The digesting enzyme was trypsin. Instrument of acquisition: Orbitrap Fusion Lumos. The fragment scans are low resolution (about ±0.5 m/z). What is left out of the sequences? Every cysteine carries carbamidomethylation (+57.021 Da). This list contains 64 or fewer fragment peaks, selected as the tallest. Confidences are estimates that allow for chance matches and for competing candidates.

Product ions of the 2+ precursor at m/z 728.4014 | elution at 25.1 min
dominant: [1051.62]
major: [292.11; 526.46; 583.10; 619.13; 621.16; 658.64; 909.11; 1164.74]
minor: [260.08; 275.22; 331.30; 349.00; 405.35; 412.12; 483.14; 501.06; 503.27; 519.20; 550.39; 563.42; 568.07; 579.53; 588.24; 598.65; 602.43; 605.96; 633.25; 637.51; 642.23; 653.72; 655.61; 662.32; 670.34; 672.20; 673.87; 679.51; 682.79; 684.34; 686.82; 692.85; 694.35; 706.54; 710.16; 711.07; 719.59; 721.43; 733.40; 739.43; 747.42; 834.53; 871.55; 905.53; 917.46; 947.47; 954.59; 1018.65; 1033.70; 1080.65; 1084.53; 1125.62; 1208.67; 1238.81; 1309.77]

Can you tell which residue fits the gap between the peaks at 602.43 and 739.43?
A residue mass of 137.06, that of histidine (H), matches the observed gap of 137.00.

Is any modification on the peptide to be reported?
Negative.

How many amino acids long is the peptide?
Residue count: 13.

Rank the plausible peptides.
YQLPSKHVGDIAK
Probability: 99%

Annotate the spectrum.
275.22 b2-NH3 | 292.11 b2 | 331.30 y3 | 405.35 b3 | 503.27 y5 | 526.46 y10^2+ | 563.42 b10^2+ | 583.10 y11^2+ | 602.43 y6 | 655.61 b12^2+ | 719.59 precursor-H2O^2+ | 721.43 y7-H2O | 739.43 y7 | 954.59 y9 | 1033.70 y10-H2O | 1051.62 y10 | 1125.62 b10 | 1164.74 y11 | 1238.81 b11 | 1309.77 b12